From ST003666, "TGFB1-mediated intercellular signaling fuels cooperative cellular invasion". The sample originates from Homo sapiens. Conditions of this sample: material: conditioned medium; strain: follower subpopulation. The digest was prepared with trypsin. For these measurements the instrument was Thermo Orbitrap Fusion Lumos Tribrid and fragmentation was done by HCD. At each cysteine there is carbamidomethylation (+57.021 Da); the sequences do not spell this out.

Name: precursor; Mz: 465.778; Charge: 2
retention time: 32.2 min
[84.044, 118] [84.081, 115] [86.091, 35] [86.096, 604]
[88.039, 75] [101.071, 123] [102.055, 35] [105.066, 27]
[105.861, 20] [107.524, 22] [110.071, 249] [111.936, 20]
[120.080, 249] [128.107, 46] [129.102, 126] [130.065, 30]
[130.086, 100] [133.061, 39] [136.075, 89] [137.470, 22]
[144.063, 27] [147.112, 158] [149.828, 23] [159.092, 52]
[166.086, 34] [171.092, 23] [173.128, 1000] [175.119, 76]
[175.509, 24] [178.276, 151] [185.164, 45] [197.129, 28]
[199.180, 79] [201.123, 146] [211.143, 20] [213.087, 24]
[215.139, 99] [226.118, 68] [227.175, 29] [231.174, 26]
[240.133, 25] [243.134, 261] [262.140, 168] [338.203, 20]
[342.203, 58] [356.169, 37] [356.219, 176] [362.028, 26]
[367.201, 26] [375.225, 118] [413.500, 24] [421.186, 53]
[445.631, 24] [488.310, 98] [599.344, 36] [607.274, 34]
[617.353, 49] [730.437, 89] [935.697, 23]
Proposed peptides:
* TVLELLDK (secure, 99%)
Mods: none
Monoisotopic mass: 929.5433 Da
Matched intensity: 67%
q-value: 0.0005
Protein: 14-3-3 protein theta (YWHAQ, P27348)
Position in protein: 96-103
Organism: Homo sapiens
Precursor neutral mass: 929.541 Da
Order not fixed by the main ion series: T1-V2
Peaks accounted for:
* 84.044 = immonium E-18
* 84.081 = immonium K-17
* 86.096 = immonium L/I
* 88.039 = immonium D
* 102.055 = immonium E
* 129.102 = y1-18
* 130.086 = y1-17
* 147.112 = y1
* 173.128 = a2
* 199.180 = int. LL-28
* 201.123 = b2
* 215.139 = int. LE-28
* 227.175 = int. LL
* 243.134 = int. LE
* 262.140 = y2
* 342.203 = int. VLE
* 356.219 = int. LEL
* 375.225 = y3
* 488.310 = y4
* 599.344 = y5-18
* 617.353 = y5
* 730.437 = y6